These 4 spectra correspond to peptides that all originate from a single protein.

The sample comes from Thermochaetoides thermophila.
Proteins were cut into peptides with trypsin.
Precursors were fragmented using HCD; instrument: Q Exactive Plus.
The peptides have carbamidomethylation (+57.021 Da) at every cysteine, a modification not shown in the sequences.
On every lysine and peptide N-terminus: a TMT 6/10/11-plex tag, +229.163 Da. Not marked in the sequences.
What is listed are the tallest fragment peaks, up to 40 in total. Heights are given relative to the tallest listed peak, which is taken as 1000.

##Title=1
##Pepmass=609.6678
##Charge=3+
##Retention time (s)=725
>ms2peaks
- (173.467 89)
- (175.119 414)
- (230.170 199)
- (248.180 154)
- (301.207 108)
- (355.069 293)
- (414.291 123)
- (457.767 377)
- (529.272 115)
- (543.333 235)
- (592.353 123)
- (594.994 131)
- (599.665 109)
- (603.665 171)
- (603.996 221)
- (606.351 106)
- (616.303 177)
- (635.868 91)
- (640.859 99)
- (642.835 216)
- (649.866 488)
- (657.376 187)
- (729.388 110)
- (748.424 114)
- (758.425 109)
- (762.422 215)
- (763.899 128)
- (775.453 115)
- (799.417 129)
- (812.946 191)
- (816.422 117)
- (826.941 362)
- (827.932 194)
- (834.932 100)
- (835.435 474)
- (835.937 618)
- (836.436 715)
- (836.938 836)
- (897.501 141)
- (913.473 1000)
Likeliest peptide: ALENTRPSISPQER
Posterior probability: 0.99
Peak labels: 913.47 y8; 649.87 b10++; 175.12 y1; 457.77 b6++; 826.94 b13++; 543.33 b3; 604.00 parent-NH3+++; 642.84 y11++; 762.42 b12++; 230.17 tag ion; 657.38 b4; 616.30 y5; 603.67 parent-H2O+++; 897.50 b6-NH3; 763.90 y13++; 414.29 b2; 816.42 y7; 529.27 y4; 729.39 y6; 758.43 b5; 301.21 b1; 606.35 b9++; 640.86 b10-H2O++

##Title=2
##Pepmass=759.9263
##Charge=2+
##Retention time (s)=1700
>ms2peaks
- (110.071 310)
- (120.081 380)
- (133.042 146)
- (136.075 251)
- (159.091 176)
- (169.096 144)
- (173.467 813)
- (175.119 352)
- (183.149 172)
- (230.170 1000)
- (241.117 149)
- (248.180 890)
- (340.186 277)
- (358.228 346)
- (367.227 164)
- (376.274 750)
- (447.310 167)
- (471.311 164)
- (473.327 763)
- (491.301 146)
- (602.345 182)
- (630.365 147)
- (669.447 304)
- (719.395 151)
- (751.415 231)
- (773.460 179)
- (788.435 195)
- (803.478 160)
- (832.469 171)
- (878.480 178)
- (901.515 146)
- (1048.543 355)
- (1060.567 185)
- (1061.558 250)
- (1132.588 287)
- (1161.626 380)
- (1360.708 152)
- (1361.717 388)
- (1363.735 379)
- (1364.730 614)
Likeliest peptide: QISETLCALVR
Posterior probability: 0.99
Peak labels: 230.17 tag ion; 1161.63 y10; 1048.54 y9; 175.12 y1; 358.23 b1; 1132.59 b8; 751.42 parent-NH3++; 788.44 b5; 832.47 y7; 471.31 b2; 133.04 imm C(cam); 901.52 b6

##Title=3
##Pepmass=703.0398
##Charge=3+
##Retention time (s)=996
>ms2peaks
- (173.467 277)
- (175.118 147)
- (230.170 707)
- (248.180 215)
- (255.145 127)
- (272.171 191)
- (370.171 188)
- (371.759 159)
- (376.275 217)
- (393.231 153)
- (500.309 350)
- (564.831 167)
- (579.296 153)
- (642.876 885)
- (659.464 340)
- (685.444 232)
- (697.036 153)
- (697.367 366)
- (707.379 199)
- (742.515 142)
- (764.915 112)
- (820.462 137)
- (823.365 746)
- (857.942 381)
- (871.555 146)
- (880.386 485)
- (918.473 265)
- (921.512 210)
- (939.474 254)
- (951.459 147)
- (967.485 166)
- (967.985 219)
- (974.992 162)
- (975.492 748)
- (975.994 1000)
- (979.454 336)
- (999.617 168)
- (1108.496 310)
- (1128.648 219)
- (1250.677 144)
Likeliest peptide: YGEEDGVEQEIKPR
Posterior probability: 0.99
Peak labels: 642.88 y9++; 823.37 b5; 230.17 tag ion; 880.39 b6; 857.94 y13++; 697.37 parent-NH3+++; 500.31 y6++; 979.45 b7; 1108.50 b8; 918.47 b12++; 1128.65 y7; 272.17 y2; 999.62 y6; 564.83 y7++; 371.76 y4++; 393.23 b1; 579.30 b3; 697.04 parent-H2O+++; 951.46 a7; 175.12 y1; 871.56 y5; 742.52 y4; 255.15 y2-NH3; 764.92 y11++

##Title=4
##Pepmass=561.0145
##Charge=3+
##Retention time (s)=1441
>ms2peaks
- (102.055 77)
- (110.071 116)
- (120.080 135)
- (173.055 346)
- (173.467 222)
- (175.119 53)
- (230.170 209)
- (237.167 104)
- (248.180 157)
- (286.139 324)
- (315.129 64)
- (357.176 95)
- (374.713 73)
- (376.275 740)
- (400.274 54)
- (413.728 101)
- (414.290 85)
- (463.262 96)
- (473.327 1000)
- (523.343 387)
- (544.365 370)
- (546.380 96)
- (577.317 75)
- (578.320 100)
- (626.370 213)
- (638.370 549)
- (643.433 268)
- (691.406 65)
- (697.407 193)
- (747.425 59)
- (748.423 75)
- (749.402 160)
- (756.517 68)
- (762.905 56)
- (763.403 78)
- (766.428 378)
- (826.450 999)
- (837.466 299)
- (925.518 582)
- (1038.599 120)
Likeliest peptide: IAPDAEVIVAPK
Posterior probability: 0.99
Peak labels: 473.33 y2; 826.45 b6; 376.28 y1; 925.52 b7; 544.37 y3; 643.43 y4; 626.37 b4; 230.17 tag ion; 697.41 b5; 1038.60 b8; 237.17 y2++; 414.29 b2; 102.06 imm E; 756.52 y5

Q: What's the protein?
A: Peroxisomal ATPase PEX1 (CTHT_0057230, G0SCH3, Chaetomium thermophilum).

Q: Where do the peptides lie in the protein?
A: IAPDAEVIVAPK (215-226), QISETLCALVR (667-677), YGEEDGVEQEIKPR (1140-1153), ALENTRPSISPQER (1219-1232).

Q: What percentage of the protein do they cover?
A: They cover 51 of 1266 residues (4%).